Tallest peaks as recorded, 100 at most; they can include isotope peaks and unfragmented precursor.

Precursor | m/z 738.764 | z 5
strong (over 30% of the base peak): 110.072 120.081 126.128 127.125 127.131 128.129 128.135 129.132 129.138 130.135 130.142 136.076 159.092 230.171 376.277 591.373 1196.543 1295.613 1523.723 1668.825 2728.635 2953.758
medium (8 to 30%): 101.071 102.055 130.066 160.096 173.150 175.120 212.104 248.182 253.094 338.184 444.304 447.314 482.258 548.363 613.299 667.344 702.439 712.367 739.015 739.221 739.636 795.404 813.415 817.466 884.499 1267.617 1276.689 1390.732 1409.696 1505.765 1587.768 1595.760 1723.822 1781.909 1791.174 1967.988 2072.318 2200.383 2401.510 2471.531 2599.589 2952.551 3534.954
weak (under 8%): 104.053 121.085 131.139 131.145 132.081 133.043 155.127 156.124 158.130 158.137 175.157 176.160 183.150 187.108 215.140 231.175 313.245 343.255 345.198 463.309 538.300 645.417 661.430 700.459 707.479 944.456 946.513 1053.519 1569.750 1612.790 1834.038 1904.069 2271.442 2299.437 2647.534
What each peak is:
- imm(Q), 101.071
- imm(E), 102.055
- imm(M), 104.053
- imm(H), 110.072
- tag reporter, 126.128
- tag reporter, 127.125
- tag reporter, 127.131
- tag reporter, 128.129
- tag reporter, 128.135
- tag reporter, 129.132
- tag reporter, 129.138
- tag reporter, 130.135
- tag reporter, 130.142
- tag reporter, 131.139
- tag reporter, 131.145
- imm(Y), 136.076
- imm(W), 159.092
- imm(W) 13C, 160.096
- y1+, 175.120
- cleaved tag, 230.171
- cleaved tag 13C, 231.175
- internal-HD, 253.094
- b1+, 345.198
- b2+, 482.258
- y4+, 538.300
- b3+, 613.299
- y5+, 667.344
- b4+, 712.367
- b5-H2O+, 795.404
- b5+, 813.415
- b6+, 944.456
- b8+, 1196.543
- a9+, 1267.617
- y8+, 1276.689
- b9+, 1295.613
- y9+, 1390.732
- y10+, 1505.765
- b11+, 1523.723
- y24-H2O++, 1595.760
- y11+, 1668.825
- y12+, 1781.909
- y13+, 1967.988
Rank 1: (tmt)-DHMVTMHDVLDAQWLYDNHK(tmt)DESYLR
Match confidence: 99%
Elemental formula: C157[13C]8H247N41[15N]2O49S2
Order not fixed by the main ion series: H7-D8, L10-D11, A12-Q13, H19-D21, S23-L25

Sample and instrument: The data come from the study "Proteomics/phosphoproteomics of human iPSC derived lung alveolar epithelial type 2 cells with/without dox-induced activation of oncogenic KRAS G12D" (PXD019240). The sample was taken from Homo sapiens. The enzyme used for digestion was trypsin. Acquisition was done on Q Exactive HF-X. These are deconvoluted peaks, so an ion of higher charge, the precursor included, can appear at its 1+ m/z.